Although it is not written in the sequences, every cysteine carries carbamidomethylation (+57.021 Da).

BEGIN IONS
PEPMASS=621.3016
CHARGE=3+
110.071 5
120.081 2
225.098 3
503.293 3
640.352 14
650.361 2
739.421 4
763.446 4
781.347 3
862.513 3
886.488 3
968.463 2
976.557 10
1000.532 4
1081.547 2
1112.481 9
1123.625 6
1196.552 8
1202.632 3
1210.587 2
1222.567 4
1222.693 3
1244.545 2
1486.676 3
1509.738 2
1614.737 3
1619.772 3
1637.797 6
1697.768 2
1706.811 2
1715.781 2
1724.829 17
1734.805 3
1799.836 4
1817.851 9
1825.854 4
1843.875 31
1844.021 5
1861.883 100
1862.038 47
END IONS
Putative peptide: HSQAVEELAEQLEQTK, carrying a sodium ion in place of a proton (+21.982 Da) at an undetermined site [90%]
Source protein: Myosin-9 (MYH9, P35579); Location: 1194-1209; Protein's organism: Homo sapiens; Neutral mass: 1860.883 Da
What each peak is: y8 (968.463); y9 (1081.547); y10 (1210.587); y13 (1509.738); y14 (1637.797); y15 (1724.829); b2 (225.098); b7 (781.347); b11 (1244.545); b13 (1486.676); b14 (1614.737); b15 (1715.781); y14-H2O (1619.772); y15-H2O (1706.811); b15-H2O (1697.768); prec (1861.883); imm. H (110.071)

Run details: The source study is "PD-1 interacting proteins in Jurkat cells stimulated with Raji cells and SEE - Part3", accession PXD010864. The material is from Homo sapiens. Sample conditions: strain: Jurkat T cells with Raji B cells; material: cell lysate; extract: Strep-Tactin affinity purification of PD-1 complexes. Proteins were proteolysed with trypsin. Instrument used: Orbitrap Fusion Lumos. The peak lists were processed by MaxQuant, which moves fragments of known charge to their 1+ m/z.